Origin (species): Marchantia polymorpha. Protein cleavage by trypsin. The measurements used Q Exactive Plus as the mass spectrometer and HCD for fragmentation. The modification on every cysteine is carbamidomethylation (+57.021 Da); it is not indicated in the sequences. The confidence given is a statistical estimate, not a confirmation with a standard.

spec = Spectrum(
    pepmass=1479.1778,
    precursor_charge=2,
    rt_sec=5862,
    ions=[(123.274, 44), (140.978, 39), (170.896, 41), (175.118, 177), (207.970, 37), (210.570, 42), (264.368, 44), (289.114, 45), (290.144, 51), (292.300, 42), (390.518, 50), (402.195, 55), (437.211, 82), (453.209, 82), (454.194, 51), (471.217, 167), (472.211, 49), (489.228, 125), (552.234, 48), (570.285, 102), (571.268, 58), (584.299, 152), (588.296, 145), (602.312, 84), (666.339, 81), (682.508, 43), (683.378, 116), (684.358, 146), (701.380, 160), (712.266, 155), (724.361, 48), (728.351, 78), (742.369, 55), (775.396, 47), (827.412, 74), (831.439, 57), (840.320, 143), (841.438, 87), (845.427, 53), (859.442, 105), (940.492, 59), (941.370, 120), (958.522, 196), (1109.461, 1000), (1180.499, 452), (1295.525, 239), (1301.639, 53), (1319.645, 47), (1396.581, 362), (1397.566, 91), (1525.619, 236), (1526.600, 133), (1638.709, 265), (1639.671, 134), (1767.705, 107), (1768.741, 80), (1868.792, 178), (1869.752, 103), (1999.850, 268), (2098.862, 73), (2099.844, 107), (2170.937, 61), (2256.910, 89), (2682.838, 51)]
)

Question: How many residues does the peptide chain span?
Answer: The peptide is 27 residues long.

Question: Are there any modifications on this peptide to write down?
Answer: None to report.

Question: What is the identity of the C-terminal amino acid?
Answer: Arginine, i.e. R.

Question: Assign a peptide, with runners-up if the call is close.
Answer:
- ISNSSLVSAVMTELETDAPATQCDFDR (confident)

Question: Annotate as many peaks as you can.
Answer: 175.12 is y1, 290.14 is y2, 437.21 is y3, 552.23 is y4, 712.27 is y5, 840.32 is y6, 941.37 is y7, 1109.46 is y9, 1180.50 is y10, 1295.53 is y11, 1396.58 is y12, 1525.62 is y13, 1638.71 is y14, 1868.79 is y16, 1999.85 is y17, 2098.86 is y18, 402.20 is b4, 489.23 is b5, 602.31 is b6, 701.38 is b7, 859.44 is b9, 958.52 is b10, 1319.65 is b13, 471.22 is b5-H2O, 584.30 is b6-H2O, 683.38 is b7-H2O, 684.36 is b7-NH3, 841.44 is b9-H2O, 940.49 is b10-H2O, 1301.64 is b13-H2O, 289.11 is internal SNS

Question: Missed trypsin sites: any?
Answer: There are none.

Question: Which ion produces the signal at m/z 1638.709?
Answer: Peak at m/z 1638.709, assigned y14: the last 14 residues (LETDAPATQCDFDR), charge 1+.

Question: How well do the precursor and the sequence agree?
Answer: The expected m/z is 1479.1788, making the error -0.7 ppm.

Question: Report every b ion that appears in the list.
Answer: b4, b5, b6, b7, b9, b10 and b13.